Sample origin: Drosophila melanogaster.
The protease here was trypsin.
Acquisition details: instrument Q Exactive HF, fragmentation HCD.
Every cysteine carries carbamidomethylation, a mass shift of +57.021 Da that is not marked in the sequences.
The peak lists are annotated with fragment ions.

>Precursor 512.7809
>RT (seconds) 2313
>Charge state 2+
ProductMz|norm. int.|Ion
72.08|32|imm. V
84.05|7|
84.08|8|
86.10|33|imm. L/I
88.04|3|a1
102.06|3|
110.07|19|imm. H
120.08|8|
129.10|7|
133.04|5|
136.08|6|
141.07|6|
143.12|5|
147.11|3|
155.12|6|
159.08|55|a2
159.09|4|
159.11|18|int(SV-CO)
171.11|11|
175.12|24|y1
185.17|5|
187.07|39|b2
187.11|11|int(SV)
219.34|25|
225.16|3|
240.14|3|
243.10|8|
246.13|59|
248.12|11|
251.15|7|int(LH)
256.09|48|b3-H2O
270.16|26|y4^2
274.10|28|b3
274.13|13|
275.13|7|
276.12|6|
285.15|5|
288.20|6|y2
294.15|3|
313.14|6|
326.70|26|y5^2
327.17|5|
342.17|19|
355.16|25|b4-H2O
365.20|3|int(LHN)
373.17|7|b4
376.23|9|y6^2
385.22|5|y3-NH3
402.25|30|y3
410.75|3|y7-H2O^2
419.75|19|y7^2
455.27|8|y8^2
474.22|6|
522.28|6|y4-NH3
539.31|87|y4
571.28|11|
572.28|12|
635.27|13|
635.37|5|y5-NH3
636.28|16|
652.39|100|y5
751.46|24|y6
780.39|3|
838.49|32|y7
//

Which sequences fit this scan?
#1 DASVLHNLR (0.99)

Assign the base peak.
The ion observed at m/z 652.39 is y5. It represents the last 5 residues (LHNLR), charge 1+.

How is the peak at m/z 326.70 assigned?
Assignment for m/z 326.70: y5^2, i.e. the last 5 residues (LHNLR), charge 2+.